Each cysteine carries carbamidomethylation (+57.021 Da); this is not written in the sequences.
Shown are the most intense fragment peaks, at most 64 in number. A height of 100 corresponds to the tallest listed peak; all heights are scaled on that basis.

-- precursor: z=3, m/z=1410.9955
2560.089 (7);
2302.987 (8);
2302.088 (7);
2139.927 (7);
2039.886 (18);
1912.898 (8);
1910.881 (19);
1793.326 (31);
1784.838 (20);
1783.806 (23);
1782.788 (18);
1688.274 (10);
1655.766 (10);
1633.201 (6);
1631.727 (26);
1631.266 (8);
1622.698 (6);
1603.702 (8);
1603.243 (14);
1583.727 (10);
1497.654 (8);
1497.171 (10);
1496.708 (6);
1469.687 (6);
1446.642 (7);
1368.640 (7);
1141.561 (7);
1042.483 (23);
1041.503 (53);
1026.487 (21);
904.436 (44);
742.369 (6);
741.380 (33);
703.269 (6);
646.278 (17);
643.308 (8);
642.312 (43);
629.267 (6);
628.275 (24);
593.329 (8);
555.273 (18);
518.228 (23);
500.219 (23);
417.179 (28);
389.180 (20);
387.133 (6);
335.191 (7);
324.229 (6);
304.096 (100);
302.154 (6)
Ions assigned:
y3 335.191
y5 555.273
y6 642.312
y7 741.380
y8 904.436
y9 1041.503
y12 1368.640
y13 1469.687
y15 1655.766
y17 1783.806
y28 2+ 1497.171
y30 2+ 1603.243
y31 2+ 1631.727
y32 2+ 1688.274
y34 2+ 1793.326
b3 304.096
b4 417.179
b5 518.228
b6 646.278
y31-H2O 2+ 1622.698
y34-NH3 2+ 1784.838
b5-H2O 500.219
b6-H2O 628.275
b6-NH3 629.267
b17-H2O 1782.788
b18-H2O 1910.881
b21-H2O 2302.088
int. MGL 302.154
int. PIL 324.229
int. PILGPD 593.329
First choice: DMGLTQPILGPDGFNDEKYVEGAGAAN[Deamidated]TNNVHYVSGYSTK
Estimated confidence: 40%
Alternatives: DMGLTQPILGPDGFN[Deamidated]DEKYVEGAGAANTNNVHYVSGYSTK (confidence 35%)
Localization is not certain.
Precursor neutral mass: 4229.965 Da

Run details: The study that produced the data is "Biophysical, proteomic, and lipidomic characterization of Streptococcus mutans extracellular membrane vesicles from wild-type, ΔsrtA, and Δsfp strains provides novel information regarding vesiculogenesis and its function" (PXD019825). The origin of the sample is Streptococcus mutans serotype C. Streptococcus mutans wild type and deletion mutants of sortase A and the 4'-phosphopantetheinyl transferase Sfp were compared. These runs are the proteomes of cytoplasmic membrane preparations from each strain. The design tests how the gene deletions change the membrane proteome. Experimental condition: material: cytoplasmic membrane; medium: Terleckyj defined medium; genotype: srtA deletion. The protease here was trypsin. The peptides were measured on Q Exactive HF.